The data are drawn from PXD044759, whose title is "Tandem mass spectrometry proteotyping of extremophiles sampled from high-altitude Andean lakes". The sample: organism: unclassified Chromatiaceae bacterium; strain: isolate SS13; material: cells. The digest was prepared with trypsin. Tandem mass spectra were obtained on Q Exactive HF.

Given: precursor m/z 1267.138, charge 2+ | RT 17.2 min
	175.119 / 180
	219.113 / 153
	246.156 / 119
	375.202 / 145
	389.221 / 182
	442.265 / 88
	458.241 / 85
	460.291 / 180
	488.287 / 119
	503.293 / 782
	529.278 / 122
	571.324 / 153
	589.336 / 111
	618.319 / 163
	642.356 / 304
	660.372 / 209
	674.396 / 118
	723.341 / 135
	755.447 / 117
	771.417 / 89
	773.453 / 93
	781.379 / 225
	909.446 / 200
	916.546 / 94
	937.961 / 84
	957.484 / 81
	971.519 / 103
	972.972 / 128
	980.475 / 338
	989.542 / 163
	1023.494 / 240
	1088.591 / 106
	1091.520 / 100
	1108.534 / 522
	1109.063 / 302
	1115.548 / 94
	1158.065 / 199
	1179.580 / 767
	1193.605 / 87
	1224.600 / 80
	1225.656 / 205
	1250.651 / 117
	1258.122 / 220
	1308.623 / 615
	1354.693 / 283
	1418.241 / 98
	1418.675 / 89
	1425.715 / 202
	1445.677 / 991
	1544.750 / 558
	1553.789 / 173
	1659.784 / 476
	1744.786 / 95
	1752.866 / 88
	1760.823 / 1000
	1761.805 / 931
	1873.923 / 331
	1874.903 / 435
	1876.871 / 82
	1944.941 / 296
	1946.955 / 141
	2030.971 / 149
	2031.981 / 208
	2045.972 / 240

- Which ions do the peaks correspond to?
  y1 +R (175.119); y2 +A (246.156); y5 +SAV (503.293); y6 +D (618.319); y7 +Y (781.379); y8 +Q (909.446); y9 +A (980.475); y10 +Q (1108.534); y11 +A (1179.580); y12 +E (1308.623); y13 +H (1445.677); y13(2+) (723.341); y14 +V (1544.750); y15 +D (1659.784); y16 +T (1760.823); y17 +I (1873.923); y18 +A (1944.941); y18(2+) (972.972); y19 +T (2045.972); y19(2+) (1023.494); y22(2+) +VGL (1158.065); y23(2+) +A (1193.605); b2 +FA (219.113); b4 +VG (375.202); b5 +L (488.287); b6 +T (589.336); b7 +A (660.372); b8 +I (773.453); b10 +TD (989.542); b11 +V (1088.591); b12 +H (1225.656); b13 +E (1354.693); b14 +A (1425.715); b15 +Q (1553.789); b17 +AQ (1752.866); b19 +YD (2030.971); y10-NH3 (1091.520); b6-H2O (571.324); b7-H2O (642.356); b8-H2O (755.447); b10-H2O (971.519); a5 (460.291); parent-H2O(2+) (1258.122); b19+i (2031.981)

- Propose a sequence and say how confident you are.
  FAVGLTAITDVHEAQAQYDSAVAR [99%]